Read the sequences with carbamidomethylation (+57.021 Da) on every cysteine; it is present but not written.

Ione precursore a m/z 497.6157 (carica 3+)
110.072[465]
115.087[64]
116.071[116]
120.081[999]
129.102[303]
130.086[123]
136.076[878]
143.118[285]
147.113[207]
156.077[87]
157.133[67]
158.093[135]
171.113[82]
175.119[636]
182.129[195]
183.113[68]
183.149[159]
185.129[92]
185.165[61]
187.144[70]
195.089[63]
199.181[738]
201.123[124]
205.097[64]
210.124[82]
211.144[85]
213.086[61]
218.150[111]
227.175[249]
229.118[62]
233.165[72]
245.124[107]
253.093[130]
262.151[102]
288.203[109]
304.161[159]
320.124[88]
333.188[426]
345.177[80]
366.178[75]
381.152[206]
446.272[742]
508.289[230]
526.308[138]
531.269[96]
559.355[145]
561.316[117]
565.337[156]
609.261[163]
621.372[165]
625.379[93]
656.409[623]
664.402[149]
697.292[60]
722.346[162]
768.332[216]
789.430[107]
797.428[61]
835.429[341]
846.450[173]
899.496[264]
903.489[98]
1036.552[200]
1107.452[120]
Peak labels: y1 +R at 175.119; y2 +S at 262.151; y3 +A at 333.188; y4 +L at 446.272; y5 +L at 559.355; y6 +P at 656.409; y9 +GAD at 899.496; y10 +H at 1036.552; b2 +LL at 227.175; b8 at 835.429; y1-NH3 at 158.093; y2-NH3 at 245.124; a2 at 199.181; internal LA-CO at 157.133; internal PL-CO at 183.149; internal LA at 185.129; internal HG at 195.089; internal LD-CO at 201.123; internal PL at 211.144; internal DP at 213.086; internal LD at 229.118; internal DH at 253.093; internal LDH at 366.178; internal DHGA at 381.152; imm H at 110.072
Candidate: LLLDHGADPLLASR, probability 99%
Modifications: none
Error: -0.0 ppm
Order not fixed by the main ion series: L3-D4, G6-D8

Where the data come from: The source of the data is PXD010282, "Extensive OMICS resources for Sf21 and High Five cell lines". Organisms in this study: Spodoptera frugiperda and Trichoplusia ni. Conditions of this sample: strain: Sf21; material: cells; extract: tryptic peptides, high pH reversed-phase prefractionated; method: MaxQuant Andromeda peak list, HCD FTMS. Proteins were proteolysed with trypsin. Fragment m/z values are singly charged equivalents where a charge could be assigned, and as recorded otherwise.